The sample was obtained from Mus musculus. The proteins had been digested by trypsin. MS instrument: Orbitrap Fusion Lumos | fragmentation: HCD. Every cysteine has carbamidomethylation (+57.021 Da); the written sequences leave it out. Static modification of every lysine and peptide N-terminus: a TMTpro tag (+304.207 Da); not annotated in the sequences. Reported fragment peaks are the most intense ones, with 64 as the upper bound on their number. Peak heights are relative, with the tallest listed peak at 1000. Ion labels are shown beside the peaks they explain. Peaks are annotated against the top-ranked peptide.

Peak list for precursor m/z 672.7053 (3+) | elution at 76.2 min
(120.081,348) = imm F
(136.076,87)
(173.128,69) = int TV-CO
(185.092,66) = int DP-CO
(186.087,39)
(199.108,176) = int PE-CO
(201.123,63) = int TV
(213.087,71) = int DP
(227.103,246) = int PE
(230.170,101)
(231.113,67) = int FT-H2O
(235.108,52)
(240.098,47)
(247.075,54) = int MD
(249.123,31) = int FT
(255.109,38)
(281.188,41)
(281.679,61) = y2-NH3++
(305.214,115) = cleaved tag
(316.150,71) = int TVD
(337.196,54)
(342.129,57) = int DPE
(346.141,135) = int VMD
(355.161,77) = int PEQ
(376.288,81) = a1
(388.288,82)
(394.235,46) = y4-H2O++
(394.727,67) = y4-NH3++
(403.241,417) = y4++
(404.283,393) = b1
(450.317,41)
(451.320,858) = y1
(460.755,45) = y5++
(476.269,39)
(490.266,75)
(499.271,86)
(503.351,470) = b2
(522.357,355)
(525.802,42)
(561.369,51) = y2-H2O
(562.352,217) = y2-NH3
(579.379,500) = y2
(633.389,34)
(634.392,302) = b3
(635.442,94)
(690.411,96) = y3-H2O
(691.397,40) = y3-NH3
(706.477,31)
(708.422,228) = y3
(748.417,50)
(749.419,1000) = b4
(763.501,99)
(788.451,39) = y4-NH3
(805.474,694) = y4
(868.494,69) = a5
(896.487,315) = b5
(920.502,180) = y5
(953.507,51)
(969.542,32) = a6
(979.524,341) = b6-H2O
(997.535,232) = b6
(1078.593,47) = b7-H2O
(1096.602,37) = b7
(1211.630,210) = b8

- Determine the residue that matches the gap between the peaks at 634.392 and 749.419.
  They sit 115.027 apart, and that matches aspartate (D) (residue mass 115.027).

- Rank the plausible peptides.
  VVMDFTVDPEQK
Conf.: confident
Could also be: none

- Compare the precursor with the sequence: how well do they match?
  The m/z should be 672.7038 in theory, so the error is +2.3 ppm.

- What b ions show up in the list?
  b1, b2, b3, b4, b5, b6, b7 and b8.